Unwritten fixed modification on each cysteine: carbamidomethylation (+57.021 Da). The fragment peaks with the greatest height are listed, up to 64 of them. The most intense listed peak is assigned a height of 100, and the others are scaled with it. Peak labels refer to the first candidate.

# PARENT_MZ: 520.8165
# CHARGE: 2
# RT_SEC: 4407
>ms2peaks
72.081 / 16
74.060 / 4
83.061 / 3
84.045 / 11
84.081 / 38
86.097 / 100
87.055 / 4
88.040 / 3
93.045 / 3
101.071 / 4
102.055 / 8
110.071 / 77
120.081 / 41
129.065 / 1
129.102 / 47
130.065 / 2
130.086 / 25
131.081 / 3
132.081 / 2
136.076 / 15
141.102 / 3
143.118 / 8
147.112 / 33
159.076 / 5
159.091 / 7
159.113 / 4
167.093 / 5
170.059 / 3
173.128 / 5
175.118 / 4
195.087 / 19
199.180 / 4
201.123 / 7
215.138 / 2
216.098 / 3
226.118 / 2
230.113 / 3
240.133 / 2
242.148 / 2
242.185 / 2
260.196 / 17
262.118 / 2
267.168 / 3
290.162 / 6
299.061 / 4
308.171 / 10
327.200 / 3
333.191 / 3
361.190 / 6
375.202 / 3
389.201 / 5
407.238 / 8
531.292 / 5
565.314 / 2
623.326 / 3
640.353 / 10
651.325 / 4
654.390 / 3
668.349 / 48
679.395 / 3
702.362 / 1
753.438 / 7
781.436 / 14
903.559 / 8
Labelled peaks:
m/z 147.112: y1 +K
m/z 260.196: y2 +I
m/z 903.559: y8
m/z 195.087: b2 +HG
m/z 308.171: b3 +L
m/z 407.238: b4 +V
m/z 668.349: b6 +NF
m/z 781.436: b7 +I
m/z 129.102: y1-H2O
m/z 130.086: y1-NH3
m/z 242.185: y2-H2O
m/z 290.162: b3-H2O
m/z 651.325: b6-NH3
m/z 167.093: a2
m/z 640.353: a6
m/z 753.438: a7
m/z 262.118: int NF
m/z 327.200: int LVN
m/z 375.202: int NFI
m/z 72.081: immonium V
m/z 84.081: immonium K-NH3
m/z 86.097: immonium L/I
m/z 87.055: immonium N
m/z 110.071: immonium H
m/z 120.081: immonium F
Proposed peptide: HGLVNFIIK
Probability correct: 99%
Monoisotopic mass: 1039.6179 Da; Share of listed intensity explained: 78%

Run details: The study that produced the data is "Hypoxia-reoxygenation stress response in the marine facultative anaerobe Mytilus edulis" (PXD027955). The sample derives from Mytilus edulis. Recorded for this sample: material: digestive gland mitochondria; extract: phosphoprotein enrichment; treatment: normoxic control. Proteins were subjected to digestion with trypsin. MS used: Q Exactive.